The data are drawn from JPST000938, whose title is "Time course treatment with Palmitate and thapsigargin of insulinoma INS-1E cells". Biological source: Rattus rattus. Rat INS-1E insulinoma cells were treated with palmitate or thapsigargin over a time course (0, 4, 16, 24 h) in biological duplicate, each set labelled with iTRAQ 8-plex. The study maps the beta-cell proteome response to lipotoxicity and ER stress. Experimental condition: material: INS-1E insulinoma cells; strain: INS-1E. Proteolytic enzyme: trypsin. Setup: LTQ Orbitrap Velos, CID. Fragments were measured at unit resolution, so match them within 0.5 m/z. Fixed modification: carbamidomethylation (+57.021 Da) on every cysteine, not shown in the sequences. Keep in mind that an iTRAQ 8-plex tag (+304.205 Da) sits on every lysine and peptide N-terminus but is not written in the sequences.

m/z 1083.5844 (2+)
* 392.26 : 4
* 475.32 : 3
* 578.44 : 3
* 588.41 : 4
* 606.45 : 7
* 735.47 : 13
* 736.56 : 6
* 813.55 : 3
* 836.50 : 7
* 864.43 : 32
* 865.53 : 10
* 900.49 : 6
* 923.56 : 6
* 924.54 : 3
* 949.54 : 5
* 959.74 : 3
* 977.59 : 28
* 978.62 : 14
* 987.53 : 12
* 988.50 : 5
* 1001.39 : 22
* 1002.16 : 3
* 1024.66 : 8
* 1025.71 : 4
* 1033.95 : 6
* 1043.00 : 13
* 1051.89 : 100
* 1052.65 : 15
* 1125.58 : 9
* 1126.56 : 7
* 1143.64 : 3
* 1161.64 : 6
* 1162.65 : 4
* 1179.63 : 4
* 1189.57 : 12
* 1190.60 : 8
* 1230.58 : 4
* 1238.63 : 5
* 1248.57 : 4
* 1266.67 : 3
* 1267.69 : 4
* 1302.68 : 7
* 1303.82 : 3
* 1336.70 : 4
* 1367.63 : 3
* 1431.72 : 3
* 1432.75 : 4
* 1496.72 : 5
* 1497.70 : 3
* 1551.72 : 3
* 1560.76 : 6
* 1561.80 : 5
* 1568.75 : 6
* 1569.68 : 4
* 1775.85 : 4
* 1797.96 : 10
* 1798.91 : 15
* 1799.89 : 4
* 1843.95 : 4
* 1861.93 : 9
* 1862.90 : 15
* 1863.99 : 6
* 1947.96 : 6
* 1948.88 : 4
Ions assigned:
mz,ion
864.43,b5
977.59,b6
1001.39,b13^2+
978.62,b6 iso1
735.47,b4
1189.57,y8
987.53,y6
865.53,b5 iso1
1190.60,y8 iso1
836.50,a5
1302.68,y9
606.45,b3
1161.64,b8-H2O
900.49,y5
1560.76,y11
1568.75,b12
736.56,b4 iso1
988.50,y6 iso1
1561.80,y11 iso1
1238.63,a9
949.54,a6
588.41,b3-H2O
1336.70,b10-NH3
1179.63,b8
392.26,b1
1569.68,b12 iso1
1431.72,y10
813.55,y4
1303.82,y9 iso1
578.44,a3
475.32,b2-H2O
1266.67,b9
1551.72,b12-NH3
Proposed sequence: STIEEITTSSSQKM[Oxidation]
Estimated confidence: 90%
PTMs: oxidation on M14; Molecular formula: C76[13C]14H156N22[15N]2O34S; Precursor neutral mass: 2165.154 Da; Order not shown by the fragments: T2-I3, S11-Q12